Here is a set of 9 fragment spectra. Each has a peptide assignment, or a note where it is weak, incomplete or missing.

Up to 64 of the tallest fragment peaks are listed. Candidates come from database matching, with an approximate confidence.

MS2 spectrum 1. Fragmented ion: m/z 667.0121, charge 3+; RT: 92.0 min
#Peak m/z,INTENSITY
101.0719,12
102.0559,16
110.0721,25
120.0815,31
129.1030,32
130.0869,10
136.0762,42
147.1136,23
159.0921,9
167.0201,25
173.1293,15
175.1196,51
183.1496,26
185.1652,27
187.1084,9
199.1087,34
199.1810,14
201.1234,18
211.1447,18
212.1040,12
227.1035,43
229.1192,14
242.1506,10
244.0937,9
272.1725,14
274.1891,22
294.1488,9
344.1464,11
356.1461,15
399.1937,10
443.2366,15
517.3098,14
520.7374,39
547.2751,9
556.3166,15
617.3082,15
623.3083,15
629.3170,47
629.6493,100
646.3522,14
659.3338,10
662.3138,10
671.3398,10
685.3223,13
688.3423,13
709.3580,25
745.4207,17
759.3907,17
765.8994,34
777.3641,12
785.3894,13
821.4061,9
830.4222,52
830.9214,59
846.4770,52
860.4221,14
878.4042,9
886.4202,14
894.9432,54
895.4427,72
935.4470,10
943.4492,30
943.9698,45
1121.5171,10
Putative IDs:
1) LPEELGRDQN[Deamidated]TVETLQR (prob. 70%)
2) LPEELGRDQ[Deamidated]NTVETLQR (prob. 25%)
Ions assigned, taking the likeliest candidate: immonium Q at 101.0719, immonium E at 102.0559, y1 at 175.1196, a2 at 183.1496, b2 at 211.1447, internal PEE at 356.1461, y4 at 517.3098, y16+++ at 629.3170, y16+++ 13C at 629.6493, y5 at 646.3522, y12++ at 709.3580, y6 at 745.4207, y13++ at 765.8994, y14-H2O++ at 821.4061, y14++ at 830.4222, y14++ 13C at 830.9214, y7 at 846.4770, y15-NH3++ at 886.4202, y15++ at 894.9432, y15++ 13C at 895.4427

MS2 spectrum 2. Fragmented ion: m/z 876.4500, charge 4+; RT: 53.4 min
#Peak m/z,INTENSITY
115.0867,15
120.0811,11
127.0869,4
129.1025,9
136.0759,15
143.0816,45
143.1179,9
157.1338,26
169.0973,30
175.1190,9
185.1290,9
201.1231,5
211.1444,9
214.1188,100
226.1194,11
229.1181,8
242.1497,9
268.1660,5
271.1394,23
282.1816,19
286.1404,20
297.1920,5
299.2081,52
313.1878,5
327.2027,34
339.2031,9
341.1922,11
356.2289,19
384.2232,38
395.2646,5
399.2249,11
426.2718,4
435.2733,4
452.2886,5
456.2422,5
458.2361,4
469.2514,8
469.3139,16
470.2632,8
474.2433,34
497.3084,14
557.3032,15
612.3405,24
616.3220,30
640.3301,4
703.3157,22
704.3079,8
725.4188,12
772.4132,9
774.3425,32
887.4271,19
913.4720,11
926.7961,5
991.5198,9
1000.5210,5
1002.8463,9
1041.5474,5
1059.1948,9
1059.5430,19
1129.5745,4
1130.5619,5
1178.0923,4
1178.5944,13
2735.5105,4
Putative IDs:
1) GIAIGIDLGTTYSC[Carbamidomethyl]VGVFQHGKVEIIANDQGNR (prob. 90%)
Ions assigned: immonium F at 120.0811, immonium Y at 136.0759, a2 at 143.1179, y1 at 175.1190, b3 at 242.1497, internal GID at 286.1404, internal IGID at 399.2249, y4 at 474.2433, y6 at 703.3157, y7 at 774.3425, y8 at 887.4271, y16++ at 913.4720, y18++ at 991.5198, y9 at 1000.5210, y10 at 1129.5745, b23-H2O++ at 1178.5944

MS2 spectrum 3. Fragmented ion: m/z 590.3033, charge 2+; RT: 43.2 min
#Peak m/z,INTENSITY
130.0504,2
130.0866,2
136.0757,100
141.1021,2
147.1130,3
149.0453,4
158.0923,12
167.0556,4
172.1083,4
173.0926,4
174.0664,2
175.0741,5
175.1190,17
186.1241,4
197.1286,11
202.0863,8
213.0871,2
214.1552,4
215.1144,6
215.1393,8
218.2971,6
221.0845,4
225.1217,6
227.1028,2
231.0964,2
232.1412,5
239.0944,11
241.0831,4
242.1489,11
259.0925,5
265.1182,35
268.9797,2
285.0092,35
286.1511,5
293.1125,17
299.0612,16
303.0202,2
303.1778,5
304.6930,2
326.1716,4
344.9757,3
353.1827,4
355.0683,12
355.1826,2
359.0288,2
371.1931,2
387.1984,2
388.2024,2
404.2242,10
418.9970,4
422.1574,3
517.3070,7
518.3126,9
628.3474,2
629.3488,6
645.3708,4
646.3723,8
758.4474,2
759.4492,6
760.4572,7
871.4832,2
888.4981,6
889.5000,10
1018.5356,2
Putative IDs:
1) YEELQITAGR (prob. 85%)
2) YQ[Deamidated]ELQITAGR (prob. 5%)
Ions assigned, taking the likeliest candidate: immonium Y at 136.0757, y1-NH3 at 158.0923, internal TA at 173.0926, y1 at 175.1190, internal IT-H2O at 197.1286, internal LQ-CO at 214.1552, y2-NH3 at 215.1144, internal IT at 215.1393, internal EE-CO at 231.0964, y2 at 232.1412, internal EE-H2O at 241.0831, internal LQ at 242.1489, internal EE at 259.0925, a2 at 265.1182, y3-NH3 at 286.1511, b2 at 293.1125, y3 at 303.1778, internal ELQ-H2O at 353.1827, internal ELQ at 371.1931, y4-NH3 at 387.1984, y4 at 404.2242, b3 at 422.1574, y5 at 517.3070, y6-NH3 at 628.3474, y6 at 645.3708, y7 at 758.4474

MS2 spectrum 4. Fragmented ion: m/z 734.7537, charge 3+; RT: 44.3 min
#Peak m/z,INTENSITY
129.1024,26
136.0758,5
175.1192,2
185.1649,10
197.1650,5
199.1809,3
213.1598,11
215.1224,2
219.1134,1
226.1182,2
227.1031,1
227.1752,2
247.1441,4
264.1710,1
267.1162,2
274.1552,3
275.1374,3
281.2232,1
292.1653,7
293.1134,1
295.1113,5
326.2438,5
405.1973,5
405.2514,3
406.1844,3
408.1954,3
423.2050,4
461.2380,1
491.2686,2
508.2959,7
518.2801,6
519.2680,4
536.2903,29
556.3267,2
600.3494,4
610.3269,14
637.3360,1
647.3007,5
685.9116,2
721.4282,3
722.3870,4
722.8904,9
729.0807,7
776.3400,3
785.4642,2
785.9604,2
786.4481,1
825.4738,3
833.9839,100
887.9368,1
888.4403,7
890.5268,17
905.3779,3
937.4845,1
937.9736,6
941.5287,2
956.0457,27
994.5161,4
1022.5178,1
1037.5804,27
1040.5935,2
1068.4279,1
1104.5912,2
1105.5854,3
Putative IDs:
1) KYMLPQASILVTTRPSAIGR (prob. 90%)
Ions assigned: immonium Y at 136.0758, y1 at 175.1192, internal LV-CO at 185.1649, internal IL-CO at 199.1809, internal LV at 213.1598, internal PQ at 226.1182, internal IL at 227.1752, a2 at 264.1710, internal YM-CO at 267.1162, b2-H2O at 274.1552, b2-NH3 at 275.1374, b2 at 292.1653, internal YM at 295.1113, internal ILV at 326.2438, b3-H2O at 405.1973, b3-NH3 at 406.1844, internal YML at 408.1954, b3 at 423.2050, a4 at 508.2959, b4-H2O at 518.2801, b4-NH3 at 519.2680, b4 at 536.2903, y6 at 600.3494, y13++ at 685.9116, y14++ at 721.4282, precursor-NH3+++ at 729.0807, y15++ at 785.4642, y15++ 13C at 785.9604, y16-NH3++ at 825.4738, y16++ at 833.9839, y17++ at 890.5268, y18++ at 956.0457, y19++ at 1037.5804, y10-NH3 at 1040.5935

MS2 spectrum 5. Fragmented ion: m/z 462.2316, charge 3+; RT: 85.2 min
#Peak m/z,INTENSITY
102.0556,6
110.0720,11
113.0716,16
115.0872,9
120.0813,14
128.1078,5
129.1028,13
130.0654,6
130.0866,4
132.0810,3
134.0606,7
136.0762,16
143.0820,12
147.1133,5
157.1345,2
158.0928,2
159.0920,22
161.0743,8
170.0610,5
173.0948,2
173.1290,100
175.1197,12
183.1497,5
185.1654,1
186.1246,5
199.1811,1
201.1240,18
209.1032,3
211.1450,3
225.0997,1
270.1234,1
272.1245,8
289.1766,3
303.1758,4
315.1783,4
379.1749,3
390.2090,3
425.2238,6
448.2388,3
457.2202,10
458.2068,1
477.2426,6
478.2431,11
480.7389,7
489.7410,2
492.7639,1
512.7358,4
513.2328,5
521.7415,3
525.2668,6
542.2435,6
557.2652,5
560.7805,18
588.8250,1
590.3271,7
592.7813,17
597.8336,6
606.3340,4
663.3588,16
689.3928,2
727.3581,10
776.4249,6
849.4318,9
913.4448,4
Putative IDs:
1) SLAAEWGKYGM[Oxidation]R (prob. 99%)
Ions assigned: immonium E at 102.0556, internal AA-CO at 115.0872, immonium Y at 136.0762, internal AA at 143.0820, y1-NH3 at 158.0928, immonium W at 159.0920, a2 at 173.1290, y1 at 175.1197, internal GK at 186.1246, b2 at 201.1240, internal AAE at 272.1245, y3-CH4SO at 315.1783, y3 at 379.1749, y7-CH4SO++ at 425.2238, y7++ at 457.2202, internal AAEW at 458.2068, y4-CH4SO at 478.2431, y8-CH4SO++ at 489.7410, y8-H2O++ at 512.7358, y8-NH3++ at 513.2328, y8++ at 521.7415, y9-CH4SO++ at 525.2668, y4 at 542.2435, y9++ at 557.2652, y10-CH4SO++ at 560.7805, y10++ at 592.7813, y5-CH4SO at 606.3340, y6-CH4SO at 663.3588, y6 at 727.3581, y7 at 913.4448

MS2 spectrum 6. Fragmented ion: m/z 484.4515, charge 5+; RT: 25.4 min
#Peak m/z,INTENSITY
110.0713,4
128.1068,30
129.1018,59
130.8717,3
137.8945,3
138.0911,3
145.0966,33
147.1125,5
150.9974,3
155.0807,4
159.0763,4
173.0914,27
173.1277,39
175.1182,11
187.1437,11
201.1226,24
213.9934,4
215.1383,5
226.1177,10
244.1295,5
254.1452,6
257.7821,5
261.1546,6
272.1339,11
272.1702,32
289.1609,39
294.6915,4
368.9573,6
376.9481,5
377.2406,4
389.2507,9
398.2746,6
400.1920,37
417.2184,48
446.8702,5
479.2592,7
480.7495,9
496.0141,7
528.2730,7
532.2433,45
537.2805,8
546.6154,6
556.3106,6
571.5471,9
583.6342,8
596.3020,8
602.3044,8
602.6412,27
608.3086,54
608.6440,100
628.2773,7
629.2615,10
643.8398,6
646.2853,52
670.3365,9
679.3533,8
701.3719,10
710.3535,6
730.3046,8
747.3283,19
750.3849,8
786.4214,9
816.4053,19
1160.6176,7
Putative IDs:
1) VTAEDKGTGNKNKITITNDQNR via the M+1 peak (prob. 90%)
Ions assigned: internal TA-CO at 145.0966, internal TA-H2O at 155.0807, internal GT at 159.0763, internal TA at 173.0914, a2 at 173.1277, y1 at 175.1182, internal IT-CO at 187.1437, b2 at 201.1226, internal IT at 215.1383, internal DK at 244.1295, b3-H2O at 254.1452, y2-NH3 at 272.1339, y2 at 289.1609, y3-NH3 at 400.1920, y3 at 417.2184, y4 at 532.2433, b12++ at 608.3086, y5-H2O at 628.2773, y5-NH3 at 629.2615, y5 at 646.2853, b20+++ at 710.3535, y6-NH3 at 730.3046, y6 at 747.3283

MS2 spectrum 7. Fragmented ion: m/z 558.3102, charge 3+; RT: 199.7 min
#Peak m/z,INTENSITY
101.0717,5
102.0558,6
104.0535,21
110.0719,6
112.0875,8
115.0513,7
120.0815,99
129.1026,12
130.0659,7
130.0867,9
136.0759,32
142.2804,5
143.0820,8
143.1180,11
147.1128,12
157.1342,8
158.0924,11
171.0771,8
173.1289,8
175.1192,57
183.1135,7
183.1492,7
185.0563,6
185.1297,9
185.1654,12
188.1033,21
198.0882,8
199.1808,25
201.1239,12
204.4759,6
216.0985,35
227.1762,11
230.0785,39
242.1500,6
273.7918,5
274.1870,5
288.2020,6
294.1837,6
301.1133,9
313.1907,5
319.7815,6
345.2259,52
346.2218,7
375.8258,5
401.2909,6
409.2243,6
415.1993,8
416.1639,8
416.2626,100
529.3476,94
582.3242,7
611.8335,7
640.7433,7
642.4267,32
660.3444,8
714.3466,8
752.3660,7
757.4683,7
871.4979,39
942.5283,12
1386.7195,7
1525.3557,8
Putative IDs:
1) NTMSLLAANN[Deamidated]LLAGLR (prob. 80%)
2) NTMSLLAAN[Deamidated]NLLAGLR (prob. 20%)
Ions assigned, taking the likeliest candidate: immonium M at 104.0535, immonium R-NH3 at 112.0875, internal AA at 143.0820, internal LA-CO at 157.1342, y1-NH3 at 158.0924, internal SL-CO at 173.1289, y1 at 175.1192, internal SL-H2O at 183.1135, internal LA at 185.1297, a2 at 188.1033, b2-H2O at 198.0882, internal LL-CO at 199.1808, internal SL at 201.1239, b2 at 216.0985, internal LL at 227.1762, internal NN[Deamidated] at 230.0785, internal LAG at 242.1500, y2 at 288.2020, internal ANN[Deamidated] at 301.1133, y3 at 345.2259, b4-H2O at 416.1639, y4 at 416.2626, y5 at 529.3476, y6 at 642.4267, b6 at 660.3444, b7-NH3 at 714.3466, y7 at 757.4683, y8 at 871.4979, y9 at 942.5283

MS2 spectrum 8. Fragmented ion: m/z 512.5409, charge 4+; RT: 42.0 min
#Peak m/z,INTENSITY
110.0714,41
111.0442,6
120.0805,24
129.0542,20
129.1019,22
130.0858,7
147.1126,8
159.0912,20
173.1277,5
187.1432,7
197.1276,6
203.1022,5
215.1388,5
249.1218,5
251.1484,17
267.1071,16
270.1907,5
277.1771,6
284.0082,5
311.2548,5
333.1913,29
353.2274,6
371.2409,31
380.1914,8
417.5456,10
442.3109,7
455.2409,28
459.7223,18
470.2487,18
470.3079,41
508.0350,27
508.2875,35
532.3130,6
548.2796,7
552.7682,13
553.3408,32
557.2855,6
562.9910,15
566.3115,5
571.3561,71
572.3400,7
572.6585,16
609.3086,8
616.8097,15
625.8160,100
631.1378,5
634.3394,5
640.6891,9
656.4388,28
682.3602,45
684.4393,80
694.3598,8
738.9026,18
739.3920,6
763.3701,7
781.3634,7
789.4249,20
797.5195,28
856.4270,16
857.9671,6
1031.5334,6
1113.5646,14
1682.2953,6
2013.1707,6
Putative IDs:
1) RITVTIIHEKGSELHWK (prob. 99%)
Ions assigned: immonium H at 110.0714, y1-H2O at 129.1019, y1-NH3 at 130.0858, y1 at 147.1126, immonium W at 159.0912, internal IT-CO at 187.1432, internal IT-H2O at 197.1276, internal IT at 215.1388, internal IH at 251.1484, internal HE at 267.1071, b2 at 270.1907, b5-H2O++ at 277.1771, y2 at 333.1913, b3-H2O at 353.2274, b3 at 371.2409, internal IHE at 380.1914, y10+++ at 417.5456, a4 at 442.3109, y11+++ at 455.2409, y3 at 470.2487, b4 at 470.3079, precursor-H2O++++ at 508.0350, precursor-NH3++++ at 508.2875, b9++ at 532.3130, y9-H2O++ at 548.2796, b5-H2O at 553.3408, y9++ at 557.2855, y4-NH3 at 566.3115, b5 at 571.3561, y10-H2O++ at 616.8097, y10++ at 625.8160, b16+++ at 634.3394, a6 at 656.4388, y11++ at 682.3602, b6 at 684.4393, y5-H2O at 694.3598, y12++ at 738.9026, y13++ at 789.4249, b7 at 797.5195, y7 at 856.4270, y9 at 1113.5646

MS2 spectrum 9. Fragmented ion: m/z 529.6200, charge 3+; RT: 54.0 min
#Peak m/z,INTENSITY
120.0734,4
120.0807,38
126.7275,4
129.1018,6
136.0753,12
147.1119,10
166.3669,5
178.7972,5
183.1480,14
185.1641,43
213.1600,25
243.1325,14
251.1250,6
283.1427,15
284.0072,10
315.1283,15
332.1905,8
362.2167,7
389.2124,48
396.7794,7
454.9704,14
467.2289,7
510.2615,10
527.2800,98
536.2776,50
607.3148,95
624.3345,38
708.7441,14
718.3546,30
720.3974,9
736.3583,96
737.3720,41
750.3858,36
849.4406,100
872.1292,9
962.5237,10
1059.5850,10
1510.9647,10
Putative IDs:
1) IVEANPLLEAFGNAK via the M+1 peak (prob. 90%)
Ions assigned: immonium F at 120.0807, y1-H2O at 129.1018, y1 at 147.1119, a2 at 185.1641, b2 at 213.1600, internal LE at 243.1325, internal EAN at 315.1283, y3 at 332.1905, y4 at 389.2124, b5 at 527.2800, y5 at 536.2776, y6 at 607.3148, b6 at 624.3345, y7-H2O at 718.3546, y7 at 736.3583, y8 at 849.4406, y9 at 962.5237, y10 at 1059.5850

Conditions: Sample species: Homo sapiens. The proteins underwent trypsin digestion. The technique used to fragment the peptides was HCD.